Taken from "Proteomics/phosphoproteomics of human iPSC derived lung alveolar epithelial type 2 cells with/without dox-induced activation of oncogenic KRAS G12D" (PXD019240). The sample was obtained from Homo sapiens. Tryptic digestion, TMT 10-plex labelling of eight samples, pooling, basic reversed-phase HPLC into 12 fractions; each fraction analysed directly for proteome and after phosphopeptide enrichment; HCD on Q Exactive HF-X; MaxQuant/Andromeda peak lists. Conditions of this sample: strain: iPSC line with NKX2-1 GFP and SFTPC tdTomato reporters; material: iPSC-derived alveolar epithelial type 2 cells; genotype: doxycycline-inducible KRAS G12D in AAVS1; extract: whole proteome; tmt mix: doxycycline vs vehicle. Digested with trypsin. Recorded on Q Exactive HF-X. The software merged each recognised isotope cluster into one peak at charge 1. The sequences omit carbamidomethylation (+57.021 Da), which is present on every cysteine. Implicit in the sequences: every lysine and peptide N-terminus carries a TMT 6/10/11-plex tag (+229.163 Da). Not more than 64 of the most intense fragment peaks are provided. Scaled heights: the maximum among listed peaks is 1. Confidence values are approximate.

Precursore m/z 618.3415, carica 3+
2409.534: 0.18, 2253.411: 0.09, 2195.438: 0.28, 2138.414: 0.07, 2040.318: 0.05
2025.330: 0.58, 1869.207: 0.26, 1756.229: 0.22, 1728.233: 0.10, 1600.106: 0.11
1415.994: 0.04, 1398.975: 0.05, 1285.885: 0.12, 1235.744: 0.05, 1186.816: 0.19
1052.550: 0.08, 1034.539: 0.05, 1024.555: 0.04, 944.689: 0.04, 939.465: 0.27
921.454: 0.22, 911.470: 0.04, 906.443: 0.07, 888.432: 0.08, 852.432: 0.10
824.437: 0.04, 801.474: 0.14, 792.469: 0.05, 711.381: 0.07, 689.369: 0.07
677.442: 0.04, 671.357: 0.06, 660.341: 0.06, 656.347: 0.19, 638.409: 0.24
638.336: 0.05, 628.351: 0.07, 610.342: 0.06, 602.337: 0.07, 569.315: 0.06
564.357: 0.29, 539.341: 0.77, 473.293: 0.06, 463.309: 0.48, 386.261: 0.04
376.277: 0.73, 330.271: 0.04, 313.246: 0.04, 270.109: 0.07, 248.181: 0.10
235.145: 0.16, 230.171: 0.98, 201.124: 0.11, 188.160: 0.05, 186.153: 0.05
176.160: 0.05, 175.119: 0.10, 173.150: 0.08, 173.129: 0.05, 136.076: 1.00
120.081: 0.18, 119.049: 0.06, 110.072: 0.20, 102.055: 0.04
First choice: LLGECSSSIDSVK (confidence 55%)
Precursor neutral mass: 1852.003 Da
Ions assigned:
376.277	y1 +K
1034.539	y8-NH3
102.055	imm(E)
230.171	tag ion